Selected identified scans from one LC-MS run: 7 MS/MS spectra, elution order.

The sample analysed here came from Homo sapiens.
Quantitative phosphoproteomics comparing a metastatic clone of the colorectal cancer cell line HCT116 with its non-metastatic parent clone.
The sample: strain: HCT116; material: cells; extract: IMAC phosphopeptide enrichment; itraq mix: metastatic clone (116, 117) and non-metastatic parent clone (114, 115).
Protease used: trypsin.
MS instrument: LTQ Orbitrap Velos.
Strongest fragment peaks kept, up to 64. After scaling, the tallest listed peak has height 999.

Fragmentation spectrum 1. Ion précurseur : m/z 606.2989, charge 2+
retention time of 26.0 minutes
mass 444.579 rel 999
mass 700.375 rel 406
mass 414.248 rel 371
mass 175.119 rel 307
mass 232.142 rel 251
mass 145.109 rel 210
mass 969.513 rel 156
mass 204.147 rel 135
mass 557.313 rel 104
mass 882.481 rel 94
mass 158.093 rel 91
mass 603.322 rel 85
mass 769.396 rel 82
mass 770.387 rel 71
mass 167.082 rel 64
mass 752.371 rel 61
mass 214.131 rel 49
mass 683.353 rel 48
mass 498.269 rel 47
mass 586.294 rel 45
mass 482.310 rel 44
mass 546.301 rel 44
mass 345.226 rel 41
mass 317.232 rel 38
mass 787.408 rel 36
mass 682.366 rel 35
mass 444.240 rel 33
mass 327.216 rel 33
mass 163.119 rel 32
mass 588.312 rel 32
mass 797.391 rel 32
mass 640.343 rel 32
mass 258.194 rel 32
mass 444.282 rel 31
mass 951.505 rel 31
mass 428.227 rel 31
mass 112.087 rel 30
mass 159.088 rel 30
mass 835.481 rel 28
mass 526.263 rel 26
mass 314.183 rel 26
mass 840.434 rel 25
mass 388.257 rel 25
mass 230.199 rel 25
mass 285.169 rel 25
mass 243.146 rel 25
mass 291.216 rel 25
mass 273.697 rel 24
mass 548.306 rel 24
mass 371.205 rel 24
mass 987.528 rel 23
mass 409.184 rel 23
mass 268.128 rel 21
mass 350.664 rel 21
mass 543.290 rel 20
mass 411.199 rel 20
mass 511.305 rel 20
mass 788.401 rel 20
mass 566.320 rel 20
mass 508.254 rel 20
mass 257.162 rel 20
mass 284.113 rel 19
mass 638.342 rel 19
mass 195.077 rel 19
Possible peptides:
#1 (itraq4)-SLS(ph)PGTGGGVR, probability 99%
Modifications: an iTRAQ 4-plex tag on the N-terminus and phosphorylation on S3 | Precursor error: +0.3 ppm
Explained peaks: [(700.375, "y8"), (414.248, "b3-H3PO4"), (175.119, "y1"), (232.142, "b1"), (145.109, "whole tag"), (204.147, "a1"), (557.313, "parent-H3PO4²⁺"), (882.481, "y10-H3PO4"), (158.093, "y1-NH3"), (603.322, "y7"), (769.396, "y9-H3PO4"), (770.387, "y9-H3PO4 isotope"), (683.353, "y8-NH3"), (586.294, "y7-NH3"), (546.301, "y6"), (345.226, "b2"), (317.232, "a2"), (682.366, "y8-H2O"), (327.216, "b2-H2O"), (428.227, "y5-NH3"), (112.087, "R-NH3 immonium"), (314.183, "y3-NH3"), (840.434, "b9-H3PO4"), (371.205, "y4-NH3"), (511.305, "b4-H3PO4"), (257.162, "y2-NH3")]

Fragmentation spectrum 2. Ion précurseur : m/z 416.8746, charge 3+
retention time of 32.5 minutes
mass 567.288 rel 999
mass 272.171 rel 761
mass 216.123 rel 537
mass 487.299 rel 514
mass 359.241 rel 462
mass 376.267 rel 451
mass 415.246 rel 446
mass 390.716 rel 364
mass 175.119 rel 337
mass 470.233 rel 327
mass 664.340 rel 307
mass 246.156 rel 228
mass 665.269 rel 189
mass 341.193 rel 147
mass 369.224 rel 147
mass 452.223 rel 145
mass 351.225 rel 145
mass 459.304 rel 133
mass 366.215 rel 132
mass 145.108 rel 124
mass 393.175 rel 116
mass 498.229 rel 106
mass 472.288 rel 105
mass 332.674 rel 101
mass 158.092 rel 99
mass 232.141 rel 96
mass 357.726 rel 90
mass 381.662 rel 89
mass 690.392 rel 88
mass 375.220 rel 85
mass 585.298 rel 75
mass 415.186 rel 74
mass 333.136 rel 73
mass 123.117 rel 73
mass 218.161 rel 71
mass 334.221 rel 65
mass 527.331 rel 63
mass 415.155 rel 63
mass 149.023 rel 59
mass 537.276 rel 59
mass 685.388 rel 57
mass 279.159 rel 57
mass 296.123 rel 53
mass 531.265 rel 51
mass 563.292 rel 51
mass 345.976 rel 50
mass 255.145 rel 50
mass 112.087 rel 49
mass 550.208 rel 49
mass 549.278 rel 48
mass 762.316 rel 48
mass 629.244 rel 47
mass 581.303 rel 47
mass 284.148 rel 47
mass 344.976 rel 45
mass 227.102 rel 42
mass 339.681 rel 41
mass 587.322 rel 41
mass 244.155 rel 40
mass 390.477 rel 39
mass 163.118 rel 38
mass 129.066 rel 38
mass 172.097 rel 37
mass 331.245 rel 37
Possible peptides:
#1 (itraq4)-TLQPPES(ph)PR, probability 99%
Modifications: an iTRAQ 4-plex tag on the N-terminus and phosphorylation on S7 | Precursor error: -1.1 ppm | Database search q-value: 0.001
Explained peaks: [(567.288, "y5-H3PO4"), (272.171, "y2"), (487.299, "b3"), (359.241, "b2"), (175.119, "y1"), (470.233, "y4-H3PO4"), (664.340, "y6-H3PO4"), (246.156, "b1"), (665.269, "y5"), (341.193, "y3-H3PO4"), (459.304, "a3"), (145.108, "whole tag"), (332.674, "y6-H3PO4²⁺"), (158.092, "y1-NH3"), (381.662, "y6²⁺"), (333.136, "y5²⁺"), (218.161, "a1"), (255.145, "y2-NH3"), (112.087, "R-NH3 immonium"), (550.208, "y4-H2O"), (762.316, "y6"), (284.148, "y5-H3PO4²⁺"), (227.102, "internal PE"), (331.245, "a2")]

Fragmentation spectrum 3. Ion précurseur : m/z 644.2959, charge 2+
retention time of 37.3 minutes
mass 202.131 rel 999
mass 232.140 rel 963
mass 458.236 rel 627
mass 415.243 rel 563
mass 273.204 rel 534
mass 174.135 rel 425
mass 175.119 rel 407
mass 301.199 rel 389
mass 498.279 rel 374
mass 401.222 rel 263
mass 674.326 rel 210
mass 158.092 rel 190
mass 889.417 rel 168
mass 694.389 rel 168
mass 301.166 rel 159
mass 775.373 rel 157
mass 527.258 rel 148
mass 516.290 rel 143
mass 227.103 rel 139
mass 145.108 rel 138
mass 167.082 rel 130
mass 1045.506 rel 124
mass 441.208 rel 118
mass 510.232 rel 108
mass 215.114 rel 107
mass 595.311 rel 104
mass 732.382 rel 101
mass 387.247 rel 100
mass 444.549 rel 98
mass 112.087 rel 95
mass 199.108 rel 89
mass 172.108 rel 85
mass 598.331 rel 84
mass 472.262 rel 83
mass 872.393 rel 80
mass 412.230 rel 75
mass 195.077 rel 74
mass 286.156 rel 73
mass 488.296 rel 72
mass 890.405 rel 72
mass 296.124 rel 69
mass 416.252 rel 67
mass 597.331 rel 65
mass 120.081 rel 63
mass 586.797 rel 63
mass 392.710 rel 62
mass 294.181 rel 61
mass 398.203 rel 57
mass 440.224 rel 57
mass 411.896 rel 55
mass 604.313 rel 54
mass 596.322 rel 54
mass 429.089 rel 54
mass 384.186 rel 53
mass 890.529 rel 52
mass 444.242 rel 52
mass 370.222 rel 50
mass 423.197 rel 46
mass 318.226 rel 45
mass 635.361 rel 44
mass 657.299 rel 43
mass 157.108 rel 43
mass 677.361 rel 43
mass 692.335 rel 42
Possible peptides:
#1 (itraq4)-GVNTFS(ph)PEGR, probability 99%
Modifications: an iTRAQ 4-plex tag on the N-terminus and phosphorylation on S6 | Precursor error: -0.4 ppm
Explained peaks: [(202.131, "b1"), (232.140, "y2"), (458.236, "y4"), (415.243, "b3"), (273.204, "a2"), (174.135, "a1"), (175.119, "y1"), (301.199, "b2"), (498.279, "b4-H2O"), (674.326, "y6-H3PO4"), (158.092, "y1-NH3"), (889.417, "y8-H3PO4"), (775.373, "y7-H3PO4"), (527.258, "y5-H3PO4"), (516.290, "b4"), (227.103, "internal PE"), (145.108, "whole tag"), (441.208, "y4-NH3"), (215.114, "y2-NH3"), (595.311, "parent-H3PO4²⁺"), (732.382, "b6-H3PO4"), (387.247, "a3"), (112.087, "R-NH3 immonium"), (199.108, "internal PE-CO"), (488.296, "a4"), (890.405, "y8-H3PO4 isotope"), (416.252, "b3 isotope"), (120.081, "F immonium"), (440.224, "y4-H2O"), (157.108, "y1-H2O")]

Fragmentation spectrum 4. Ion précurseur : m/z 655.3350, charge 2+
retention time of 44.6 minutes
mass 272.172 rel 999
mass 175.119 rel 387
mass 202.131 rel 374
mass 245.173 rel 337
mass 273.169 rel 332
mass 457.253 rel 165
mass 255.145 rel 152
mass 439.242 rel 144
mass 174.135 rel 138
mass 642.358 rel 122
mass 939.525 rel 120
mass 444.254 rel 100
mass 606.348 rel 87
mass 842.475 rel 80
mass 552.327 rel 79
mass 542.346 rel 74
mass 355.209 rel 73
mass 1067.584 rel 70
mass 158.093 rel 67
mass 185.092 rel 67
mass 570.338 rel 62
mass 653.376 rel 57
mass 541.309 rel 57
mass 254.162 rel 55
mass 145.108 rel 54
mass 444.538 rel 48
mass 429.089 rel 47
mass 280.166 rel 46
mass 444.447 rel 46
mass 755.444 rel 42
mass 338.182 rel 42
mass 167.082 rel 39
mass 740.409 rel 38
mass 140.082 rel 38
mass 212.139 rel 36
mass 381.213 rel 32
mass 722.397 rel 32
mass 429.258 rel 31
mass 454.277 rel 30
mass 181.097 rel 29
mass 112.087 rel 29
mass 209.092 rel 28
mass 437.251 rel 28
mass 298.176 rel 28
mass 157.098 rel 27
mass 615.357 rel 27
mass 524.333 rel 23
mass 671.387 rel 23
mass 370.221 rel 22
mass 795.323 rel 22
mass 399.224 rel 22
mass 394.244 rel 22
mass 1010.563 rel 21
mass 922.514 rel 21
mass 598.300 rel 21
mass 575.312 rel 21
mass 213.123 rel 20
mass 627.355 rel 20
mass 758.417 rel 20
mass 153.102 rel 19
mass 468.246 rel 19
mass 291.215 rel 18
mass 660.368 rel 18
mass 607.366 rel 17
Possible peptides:
#1 (itraq4)-GAPSITSVT(ph)PR, probability 99%
Modifications: an iTRAQ 4-plex tag on the N-terminus and phosphorylation on T9 | Precursor error: -0.5 ppm | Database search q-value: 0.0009
Explained peaks: [(272.172, "y2"), (175.119, "y1"), (202.131, "b1"), (245.173, "a2"), (273.169, "b2"), (457.253, "b4"), (255.145, "y2-NH3"), (439.242, "b4-H2O"), (174.135, "a1"), (642.358, "y6-H3PO4"), (939.525, "y9-H3PO4"), (606.348, "parent-H3PO4²⁺"), (842.475, "y8-H3PO4"), (552.327, "b5-H2O"), (542.346, "a5"), (355.209, "y3-H3PO4"), (158.093, "y1-NH3"), (185.092, "internal PS"), (570.338, "b5"), (653.376, "b6-H2O"), (541.309, "y5-H3PO4"), (254.162, "y2-H2O"), (145.108, "whole tag"), (280.166, "internal PSI-H2O"), (755.444, "y7-H3PO4"), (167.082, "internal PS-H2O"), (740.409, "b7-H2O"), (429.258, "a4"), (454.277, "y4-H3PO4"), (112.087, "R-NH3 immonium"), (298.176, "internal PSI"), (157.098, "internal PS-CO"), (671.387, "b6"), (370.221, "b3"), (399.224, "internal PSIT"), (1010.563, "y10-H3PO4"), (758.417, "b7")]

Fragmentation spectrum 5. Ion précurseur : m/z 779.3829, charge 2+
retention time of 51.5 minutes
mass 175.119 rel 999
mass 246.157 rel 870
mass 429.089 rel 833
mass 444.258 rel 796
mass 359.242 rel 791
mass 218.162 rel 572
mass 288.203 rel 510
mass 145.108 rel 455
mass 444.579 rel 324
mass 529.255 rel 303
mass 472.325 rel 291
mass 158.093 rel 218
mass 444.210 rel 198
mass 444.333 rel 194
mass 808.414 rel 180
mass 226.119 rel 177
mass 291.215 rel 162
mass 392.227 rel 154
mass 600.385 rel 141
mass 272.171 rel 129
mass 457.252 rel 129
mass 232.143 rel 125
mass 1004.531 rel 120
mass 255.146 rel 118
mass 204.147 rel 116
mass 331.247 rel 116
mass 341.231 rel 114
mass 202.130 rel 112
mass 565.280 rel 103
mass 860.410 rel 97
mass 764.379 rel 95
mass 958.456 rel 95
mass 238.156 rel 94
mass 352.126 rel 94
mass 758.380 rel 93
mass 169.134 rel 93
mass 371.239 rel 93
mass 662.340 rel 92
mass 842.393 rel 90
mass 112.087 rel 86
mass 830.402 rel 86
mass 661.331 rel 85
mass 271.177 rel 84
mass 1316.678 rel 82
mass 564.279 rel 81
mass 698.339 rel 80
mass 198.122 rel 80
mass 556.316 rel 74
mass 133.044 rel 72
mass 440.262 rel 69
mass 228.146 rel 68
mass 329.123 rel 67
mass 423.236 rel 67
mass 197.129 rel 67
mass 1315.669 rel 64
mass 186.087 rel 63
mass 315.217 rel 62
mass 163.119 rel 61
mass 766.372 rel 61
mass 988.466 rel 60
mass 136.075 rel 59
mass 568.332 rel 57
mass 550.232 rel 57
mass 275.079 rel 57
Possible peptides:
#1 (itraq4)-TLIQNC(cam)GAST(ph)IR, probability 90%
#2 (itraq4)-TLIQNC(cam)GAS(ph)TIR, probability 10%
Positional isomers that this scan does not fully resolve.
Modifications: an iTRAQ 4-plex tag on the N-terminus, carbamidomethylation on C6 and phosphorylation on T10 | Precursor error: +0.6 ppm
Explained peaks for the leading candidate: [(175.119, "y1"), (246.157, "b1"), (359.242, "b2"), (218.162, "a1"), (288.203, "y2"), (145.108, "whole tag"), (472.325, "b3"), (158.093, "y1-NH3"), (444.333, "a3"), (600.385, "b4"), (331.247, "a2"), (341.231, "b2-H2O"), (860.410, "y8-H3PO4"), (371.239, "y3-H3PO4"), (112.087, "R-NH3 immonium"), (271.177, "y2-NH3"), (133.044, "C(cam) immonium"), (988.466, "y9-H3PO4"), (275.079, "internal NC(cam)")]

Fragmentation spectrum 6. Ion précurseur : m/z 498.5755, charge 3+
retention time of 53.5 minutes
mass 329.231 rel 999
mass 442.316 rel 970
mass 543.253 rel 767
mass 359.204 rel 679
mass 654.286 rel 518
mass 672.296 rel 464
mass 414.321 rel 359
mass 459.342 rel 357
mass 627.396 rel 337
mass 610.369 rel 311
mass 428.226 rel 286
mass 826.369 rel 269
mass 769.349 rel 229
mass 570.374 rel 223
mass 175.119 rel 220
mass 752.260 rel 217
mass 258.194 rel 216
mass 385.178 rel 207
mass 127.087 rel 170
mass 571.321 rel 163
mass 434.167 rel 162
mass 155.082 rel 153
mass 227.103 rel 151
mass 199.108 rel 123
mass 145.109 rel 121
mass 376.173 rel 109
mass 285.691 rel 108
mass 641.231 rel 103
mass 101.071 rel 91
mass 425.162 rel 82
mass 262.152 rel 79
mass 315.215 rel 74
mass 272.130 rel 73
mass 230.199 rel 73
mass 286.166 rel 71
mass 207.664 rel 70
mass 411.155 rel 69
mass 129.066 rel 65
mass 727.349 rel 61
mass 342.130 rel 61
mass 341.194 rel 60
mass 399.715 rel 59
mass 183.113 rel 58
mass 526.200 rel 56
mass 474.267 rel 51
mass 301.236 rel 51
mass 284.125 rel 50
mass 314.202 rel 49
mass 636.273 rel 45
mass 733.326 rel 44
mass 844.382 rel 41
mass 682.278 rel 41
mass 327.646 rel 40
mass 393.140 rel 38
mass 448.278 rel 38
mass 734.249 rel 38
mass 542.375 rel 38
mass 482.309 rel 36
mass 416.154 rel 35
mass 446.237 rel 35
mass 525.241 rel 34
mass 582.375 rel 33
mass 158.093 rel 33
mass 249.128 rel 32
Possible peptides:
#1 (itraq4)-LAIQGPEDS(ph)PSR, probability 99%
Modifications: an iTRAQ 4-plex tag on the N-terminus and phosphorylation on S9 | Precursor error: +0.1 ppm | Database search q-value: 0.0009
Explained peaks: [(329.231, "b2"), (442.316, "b3"), (543.253, "y5-H3PO4"), (359.204, "y3"), (672.296, "y6-H3PO4"), (414.321, "a3"), (627.396, "b5"), (610.369, "b5-NH3"), (428.226, "y4-H3PO4"), (826.369, "y8-H3PO4"), (769.349, "y7-H3PO4"), (570.374, "b4"), (175.119, "y1"), (752.260, "y6-H2O"), (258.194, "b1"), (385.178, "y7-H3PO4²⁺"), (127.087, "internal GP-CO"), (434.167, "y7²⁺"), (155.082, "internal GP"), (227.103, "internal PE"), (199.108, "internal PE-CO"), (145.109, "whole tag"), (641.231, "y5"), (101.071, "Q immonium"), (425.162, "y7-H2O²⁺"), (262.152, "y2"), (272.130, "y5-H3PO4²⁺"), (230.199, "a1"), (342.130, "internal PED"), (341.194, "y3-H2O"), (526.200, "y4"), (301.236, "a2"), (284.125, "internal GPE"), (542.375, "a4"), (158.093, "y1-NH3")]

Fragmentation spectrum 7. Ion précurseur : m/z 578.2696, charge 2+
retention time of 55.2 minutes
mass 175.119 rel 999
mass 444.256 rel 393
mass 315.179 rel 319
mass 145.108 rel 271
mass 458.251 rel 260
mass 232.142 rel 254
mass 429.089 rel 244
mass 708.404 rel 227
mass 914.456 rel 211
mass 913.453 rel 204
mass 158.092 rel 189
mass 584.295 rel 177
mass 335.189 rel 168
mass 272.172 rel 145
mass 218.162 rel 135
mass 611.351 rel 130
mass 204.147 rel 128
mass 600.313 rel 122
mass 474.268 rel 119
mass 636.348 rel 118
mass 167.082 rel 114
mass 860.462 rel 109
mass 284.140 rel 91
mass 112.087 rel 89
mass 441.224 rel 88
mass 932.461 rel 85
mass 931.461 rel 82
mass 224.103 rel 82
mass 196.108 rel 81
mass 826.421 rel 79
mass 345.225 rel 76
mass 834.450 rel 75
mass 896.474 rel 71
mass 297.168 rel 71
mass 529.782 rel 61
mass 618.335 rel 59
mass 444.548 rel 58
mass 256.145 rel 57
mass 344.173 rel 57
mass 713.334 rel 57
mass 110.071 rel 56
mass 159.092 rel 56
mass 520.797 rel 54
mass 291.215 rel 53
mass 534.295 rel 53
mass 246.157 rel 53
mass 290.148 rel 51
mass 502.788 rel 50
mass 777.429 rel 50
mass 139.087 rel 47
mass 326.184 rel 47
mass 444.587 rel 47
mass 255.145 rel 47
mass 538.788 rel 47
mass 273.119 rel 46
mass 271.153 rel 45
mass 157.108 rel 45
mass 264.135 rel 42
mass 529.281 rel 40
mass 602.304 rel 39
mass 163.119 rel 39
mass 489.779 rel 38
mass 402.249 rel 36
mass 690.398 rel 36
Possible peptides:
#1 (itraq4)-SLEGS(ph)PWR, probability 99%
Modifications: an iTRAQ 4-plex tag on the N-terminus and phosphorylation on S5 | Precursor error: +0.3 ppm
Explained peaks: [(175.119, "y1"), (145.108, "whole tag"), (458.251, "y3"), (232.142, "b1"), (158.092, "y1-NH3"), (584.295, "y5-H3PO4"), (204.147, "a1"), (600.313, "b5-H3PO4"), (474.268, "b3"), (112.087, "R-NH3 immonium"), (441.224, "y3-NH3"), (826.421, "y7-H3PO4"), (345.225, "b2"), (344.173, "y2-NH3"), (713.334, "y6-H3PO4"), (159.092, "W immonium"), (157.108, "y1-H2O"), (529.281, "parent-H3PO4²⁺")]